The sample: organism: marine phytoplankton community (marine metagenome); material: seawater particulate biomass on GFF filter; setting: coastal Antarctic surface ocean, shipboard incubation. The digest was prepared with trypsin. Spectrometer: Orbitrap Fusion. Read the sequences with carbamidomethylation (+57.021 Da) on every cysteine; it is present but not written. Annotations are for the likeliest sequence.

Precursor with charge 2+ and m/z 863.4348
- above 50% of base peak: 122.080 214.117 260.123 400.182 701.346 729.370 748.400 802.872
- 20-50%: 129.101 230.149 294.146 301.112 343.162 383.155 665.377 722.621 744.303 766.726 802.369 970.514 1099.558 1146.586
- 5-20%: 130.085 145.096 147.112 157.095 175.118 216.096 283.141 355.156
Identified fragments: y1 +K at 147.112; y2 +M(ox) at 294.146; y6 at 729.370; y9 +AAV at 970.514; y10 +E at 1099.558; b2 +VN at 214.117; b3 +E at 343.162; b4 +G at 400.182; y1-H2O at 129.101; y1-NH3 at 130.085; y2-CH4SO at 230.149; b4-NH3 at 383.155; int(NEG) at 301.112
Candidates:
1. VNEGVQEAAVHNALM(ox)K (confidence 0.99)
Elemental formula: C72H120N22O25S
Calculated monoisotopic mass: 1724.8516 Da
Backbone bonds with an ion: 8 of 15
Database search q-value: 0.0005
Measured neutral mass: 1724.855 Da